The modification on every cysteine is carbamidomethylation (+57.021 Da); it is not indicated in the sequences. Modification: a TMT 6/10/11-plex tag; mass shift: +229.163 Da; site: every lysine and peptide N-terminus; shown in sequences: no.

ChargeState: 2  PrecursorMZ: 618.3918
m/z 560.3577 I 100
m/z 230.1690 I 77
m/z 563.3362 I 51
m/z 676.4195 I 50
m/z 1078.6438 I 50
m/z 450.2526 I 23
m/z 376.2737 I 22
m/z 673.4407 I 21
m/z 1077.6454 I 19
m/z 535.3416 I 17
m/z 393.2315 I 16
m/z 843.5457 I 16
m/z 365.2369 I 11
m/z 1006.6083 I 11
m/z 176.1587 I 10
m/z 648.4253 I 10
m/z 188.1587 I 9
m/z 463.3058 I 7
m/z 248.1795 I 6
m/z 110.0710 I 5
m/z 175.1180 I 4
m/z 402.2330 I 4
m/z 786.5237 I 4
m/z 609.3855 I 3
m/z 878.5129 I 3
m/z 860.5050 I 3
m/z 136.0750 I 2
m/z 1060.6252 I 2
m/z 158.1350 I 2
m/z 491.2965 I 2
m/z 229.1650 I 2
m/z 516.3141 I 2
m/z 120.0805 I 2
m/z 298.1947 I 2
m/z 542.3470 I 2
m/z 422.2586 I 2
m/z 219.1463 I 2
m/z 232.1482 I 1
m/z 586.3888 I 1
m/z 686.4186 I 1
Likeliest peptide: YGLLPSK
ID confidence: almost certain, 99%
Formula: C53[13C]8H100N10[15N]2O14
Calculated mass: 1234.7691 Da
Mass error: -0.0 ppm
Bonds covered: 6 of 6
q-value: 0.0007
Measured neutral mass: 1234.769 Da
Order taken from the database: none
Assigned peaks:
m/z 136.0750: Imm-Y
m/z 230.1690: tag ion
m/z 365.2369: a1
m/z 376.2737: y1
m/z 393.2315: b1
m/z 422.2586: a2
m/z 450.2526: b2
m/z 463.3058: y2
m/z 535.3416: a3
m/z 542.3470: y3-H2O
m/z 560.3577: y3
m/z 563.3362: b3
m/z 609.3855: prec-H2O++
m/z 648.4253: a4
m/z 673.4407: y4
m/z 676.4195: b4
m/z 786.5237: y5
m/z 843.5457: y6
m/z 860.5050: b6

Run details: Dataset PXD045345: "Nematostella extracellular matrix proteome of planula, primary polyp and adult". Sample species: Nematostella vectensis. Sample conditions: material: decellularized mesoglea (extracellular matrix). The proteins underwent trypsin digestion. Analysis was carried out on Q Exactive.